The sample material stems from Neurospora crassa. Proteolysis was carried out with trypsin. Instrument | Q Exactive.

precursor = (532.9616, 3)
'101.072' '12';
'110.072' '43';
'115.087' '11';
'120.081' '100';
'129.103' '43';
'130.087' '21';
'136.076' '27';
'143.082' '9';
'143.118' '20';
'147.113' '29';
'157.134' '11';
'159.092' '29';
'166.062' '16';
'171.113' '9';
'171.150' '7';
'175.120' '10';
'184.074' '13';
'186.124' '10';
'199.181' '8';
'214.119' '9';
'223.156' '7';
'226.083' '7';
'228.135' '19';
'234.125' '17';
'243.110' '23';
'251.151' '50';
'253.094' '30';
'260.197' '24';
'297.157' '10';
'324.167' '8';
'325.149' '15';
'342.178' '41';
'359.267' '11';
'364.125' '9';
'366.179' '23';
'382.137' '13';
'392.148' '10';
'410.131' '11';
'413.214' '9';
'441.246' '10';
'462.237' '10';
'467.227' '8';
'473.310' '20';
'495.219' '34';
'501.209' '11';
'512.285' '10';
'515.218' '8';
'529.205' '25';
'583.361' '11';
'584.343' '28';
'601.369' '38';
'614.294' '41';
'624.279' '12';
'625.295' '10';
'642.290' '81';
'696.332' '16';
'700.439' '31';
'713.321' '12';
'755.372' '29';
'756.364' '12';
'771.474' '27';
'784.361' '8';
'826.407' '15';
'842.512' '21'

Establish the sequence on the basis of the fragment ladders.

With m/z 532.9616 and charge 3+, the precursor has a neutral mass of 1595.863 Da.

y-ion series, C-terminus onward, starting at 19.018 (water plus a proton):
y1 147.113: +128.095 = K
y2 260.197: +113.084 = L/I
y3 359.267: +99.070 = V
y4 473.310: +114.043 = N
y5 601.369: +128.059 = Q
y6 700.439: +99.070 = V
y7 771.474: +71.035 = A
y8 842.512: +71.038 = A
Last y ion to whole peptide (MH+): 754.36 = a gap, left open

For the b series, read from the N-terminus and start from a proton (1.007):
b2 251.151: +250.144 = a gap (could be H + L/I, in either order)
b3 366.179: +115.028 = D
b4 495.219: +129.040 = E
b5 642.290: +147.071 = F
b6 755.372: +113.082 = L/I
b7 826.407: +71.035 = A

These singly charged ions give only part of the sequence: (250.144 Da)DEFLAAVQNVLK. Any L could be I.

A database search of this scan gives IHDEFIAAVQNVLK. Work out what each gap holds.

Gap 250.144 -> IH (250.143)
Calculated mass 1595.867 Da; observed 1595.863 Da.

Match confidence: 99%
What each peak is:
  147.113 y1
  260.197 y2
  359.267 y3
  473.310 y4
  601.369 y5
  700.439 y6
  771.474 y7
  842.512 y8
  251.151 b2
  366.179 b3
  495.219 b4
  642.290 b5
  755.372 b6
  826.407 b7
  129.103 y1-18
  130.087 y1-17
  584.343 y5-17
  624.279 b5-18
  223.156 a2
  467.227 a4
  614.294 a5
  115.087 int AA-28
  143.082 int AA
  143.118 int AV-28
  171.113 int AV
  186.124 int NV-28
  214.119 int NV
  228.135 int VQ
  243.110 int QN
  253.094 int HD
  342.178 int VQN
  364.125 int HDE-18
  382.137 int HDE
  392.148 int DEF
  413.214 int AVQN
  441.246 int VQNV
  529.205 int HDEF
  101.072 immonium Q
  110.072 immonium H
  120.081 immonium F